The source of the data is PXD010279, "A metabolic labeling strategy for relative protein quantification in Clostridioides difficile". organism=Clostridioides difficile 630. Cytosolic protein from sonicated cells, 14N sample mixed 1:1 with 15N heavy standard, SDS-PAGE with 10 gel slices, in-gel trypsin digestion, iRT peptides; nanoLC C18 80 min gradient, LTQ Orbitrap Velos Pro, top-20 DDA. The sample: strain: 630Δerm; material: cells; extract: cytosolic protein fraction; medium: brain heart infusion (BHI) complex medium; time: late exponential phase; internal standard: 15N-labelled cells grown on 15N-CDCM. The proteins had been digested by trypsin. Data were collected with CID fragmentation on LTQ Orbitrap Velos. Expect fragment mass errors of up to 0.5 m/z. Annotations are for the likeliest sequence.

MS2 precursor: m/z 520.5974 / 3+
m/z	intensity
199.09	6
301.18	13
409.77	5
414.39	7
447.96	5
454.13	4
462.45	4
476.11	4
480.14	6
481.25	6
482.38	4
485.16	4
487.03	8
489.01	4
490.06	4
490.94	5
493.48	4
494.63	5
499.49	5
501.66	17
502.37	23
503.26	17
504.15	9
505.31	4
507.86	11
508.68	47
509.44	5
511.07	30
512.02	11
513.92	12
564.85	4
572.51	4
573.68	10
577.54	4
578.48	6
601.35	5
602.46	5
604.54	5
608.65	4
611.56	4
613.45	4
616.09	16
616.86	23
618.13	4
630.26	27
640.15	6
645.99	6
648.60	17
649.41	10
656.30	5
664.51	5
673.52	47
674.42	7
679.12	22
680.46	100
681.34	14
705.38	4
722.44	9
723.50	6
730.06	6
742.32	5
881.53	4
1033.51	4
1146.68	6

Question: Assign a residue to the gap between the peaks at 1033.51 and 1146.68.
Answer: With a residue mass of 113.08, leucine or isoleucine (L/I) matches the gap of 113.17.

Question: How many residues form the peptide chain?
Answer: 15 residues long.

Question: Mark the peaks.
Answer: 301.18 y3 +PGK, 414.39 y4 +I, 656.30 y6 +EI, 680.46 y13++, 601.35 b6, 1033.51 b10, 1146.68 b11 +I, 573.68 b11++, 630.26 b12++ +I, 679.12 b13++ +P, 508.68 b10-H2O++

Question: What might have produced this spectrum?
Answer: SIDDGLSTDEIIPGK
Estimated probability: 0.99

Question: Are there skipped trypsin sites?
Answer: Count: 0.

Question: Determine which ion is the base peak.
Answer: m/z 680.46 corresponds to y13++, i.e. the last 13 residues (DDGLSTDEIIPGK), charge 2+.

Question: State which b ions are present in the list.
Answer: b6, b10, b11, b12 and b13.